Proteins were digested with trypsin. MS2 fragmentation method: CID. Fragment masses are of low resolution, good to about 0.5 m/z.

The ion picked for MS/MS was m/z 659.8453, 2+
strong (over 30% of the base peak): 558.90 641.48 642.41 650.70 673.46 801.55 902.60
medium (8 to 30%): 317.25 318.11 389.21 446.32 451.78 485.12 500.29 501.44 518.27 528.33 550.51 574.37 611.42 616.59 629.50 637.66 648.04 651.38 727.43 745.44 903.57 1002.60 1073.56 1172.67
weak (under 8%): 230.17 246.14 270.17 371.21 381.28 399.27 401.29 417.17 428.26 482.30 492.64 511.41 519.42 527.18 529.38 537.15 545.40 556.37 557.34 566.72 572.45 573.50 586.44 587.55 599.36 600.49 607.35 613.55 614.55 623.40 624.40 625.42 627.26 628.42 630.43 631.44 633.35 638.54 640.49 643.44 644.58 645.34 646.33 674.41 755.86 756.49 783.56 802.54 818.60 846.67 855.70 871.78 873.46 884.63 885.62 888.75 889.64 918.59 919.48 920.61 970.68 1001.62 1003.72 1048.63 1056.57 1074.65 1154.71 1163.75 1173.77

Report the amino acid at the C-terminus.
K = lysine.

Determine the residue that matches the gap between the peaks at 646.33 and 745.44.
The spacing of 99.11 matches valine (V), whose residue mass is 99.07.

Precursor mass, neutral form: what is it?
That works out to 1317.676 Da: (m/z − 1.00728) × 2.

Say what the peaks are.
317.25 -> y(3), 446.32 -> y(4), 574.37 -> y(5), 673.46 -> y(6), 801.55 -> y(7), 902.60 -> y(8), 451.78 -> y(8)++, 1001.62 -> y(9), 501.44 -> y(9)++, 558.90 -> y(10)++, 616.59 -> y(11)++, 318.11 -> b(3), 417.17 -> b(4), 518.27 -> b(5), 646.33 -> b(6), 745.44 -> b(7), 873.46 -> b(8), 1002.60 -> b(9), 1073.56 -> b(10), 1172.67 -> b(11), 556.37 -> y(5)-H2O, 783.56 -> y(7)-H2O, 884.63 -> y(8)-H2O, 399.27 -> b(4)-H2O, 500.29 -> b(5)-H2O, 628.42 -> b(6)-H2O, 727.43 -> b(7)-H2O, 1056.57 -> b(10)-NH3, 1154.71 -> b(11)-H2O, 389.21 -> a(4), 650.70 -> parent-H2O++, 519.42 -> b(5) isotope, 674.41 -> y(6) isotope, 802.54 -> y(7) isotope, 903.57 -> y(8) isotope, 1003.72 -> b(9) isotope, 1074.65 -> b(10) isotope, 1173.77 -> b(11) isotope

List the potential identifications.
1) SDDVTKVQEAVK	confident, 99%

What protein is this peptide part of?
Phosphate acetyltransferase (pta, P65862), residues 211 to 222.